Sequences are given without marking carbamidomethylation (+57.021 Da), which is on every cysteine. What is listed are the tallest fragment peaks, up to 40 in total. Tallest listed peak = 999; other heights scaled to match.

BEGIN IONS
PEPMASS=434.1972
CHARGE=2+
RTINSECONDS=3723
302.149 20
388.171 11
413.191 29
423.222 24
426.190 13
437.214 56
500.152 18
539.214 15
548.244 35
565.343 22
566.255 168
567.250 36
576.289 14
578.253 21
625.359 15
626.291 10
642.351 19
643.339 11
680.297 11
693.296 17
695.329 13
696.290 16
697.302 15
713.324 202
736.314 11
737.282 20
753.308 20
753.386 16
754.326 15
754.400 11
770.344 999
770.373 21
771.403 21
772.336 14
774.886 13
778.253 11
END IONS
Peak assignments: 437.214 [y3], 566.255 [y4], 713.324 [y5], 770.344 [y6], 302.149 [b3], 548.244 [y4-H2O], 696.290 [y5-NH3], 539.214 [int. FEFD]
Peptide call: PGFEFDR, probability 0.99
Mods: none
Bonds covered: 4 of 6
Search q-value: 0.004
Organism: Homo sapiens
Neutral mass: 866.380 Da
Cleavage: one end was not made by the enzyme
Order not shown by the fragments: F5-R7

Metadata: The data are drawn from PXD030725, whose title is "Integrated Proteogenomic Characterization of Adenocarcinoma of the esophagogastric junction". The sample under study is from Homo sapiens. Sample details: material: esophagogastric junction tissue. The protease here was trypsin. Instrument = autoflex.